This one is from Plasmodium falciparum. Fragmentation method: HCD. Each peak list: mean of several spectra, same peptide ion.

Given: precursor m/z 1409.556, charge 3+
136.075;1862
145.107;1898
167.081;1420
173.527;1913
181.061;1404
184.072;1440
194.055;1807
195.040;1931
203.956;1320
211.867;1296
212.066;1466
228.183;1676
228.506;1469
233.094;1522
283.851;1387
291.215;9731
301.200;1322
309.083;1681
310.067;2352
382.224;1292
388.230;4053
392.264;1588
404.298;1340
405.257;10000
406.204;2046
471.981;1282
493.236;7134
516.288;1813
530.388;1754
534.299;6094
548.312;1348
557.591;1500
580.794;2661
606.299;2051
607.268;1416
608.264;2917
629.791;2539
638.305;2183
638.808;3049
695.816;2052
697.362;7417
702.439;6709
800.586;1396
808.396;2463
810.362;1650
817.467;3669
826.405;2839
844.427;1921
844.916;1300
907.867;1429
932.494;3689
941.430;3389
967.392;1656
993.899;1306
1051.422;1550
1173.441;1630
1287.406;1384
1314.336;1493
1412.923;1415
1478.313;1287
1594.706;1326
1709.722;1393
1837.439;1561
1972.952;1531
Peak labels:
y1 +K[+144.1021] 291.215
y2 +N 405.257
y3 +E 534.299
y4 +Y 697.362
y5 +E 826.405
y6 +D 941.430
b2 +[+144.1021]-IK[+144.1021] 530.388
b4 +GD 702.439
b5 +D 817.467
b6 +D 932.494
b8^2 +NN 580.794
b9^2 +D 638.305
b10^2 +D 695.816
b12^2 +DN 810.362
y2-NH3 388.230
y3-H2O 516.288
y5-H2O 808.396
b9-NH3^2 629.791
imm(Y) 136.075
tag ion 145.107
b9^2 13C 638.808
ID: [+144.1021]-IK[+144.1021]GDDDNNDDDNNDNDNNDDENYDNDDEYENK[+144.1021], good, 90%
Monoisotopic mass: 4225.6462 Da
Intensity explained: 53%
Order not fixed by the main ion series: I1-K2, G3-D4, D11-N12, N13-D26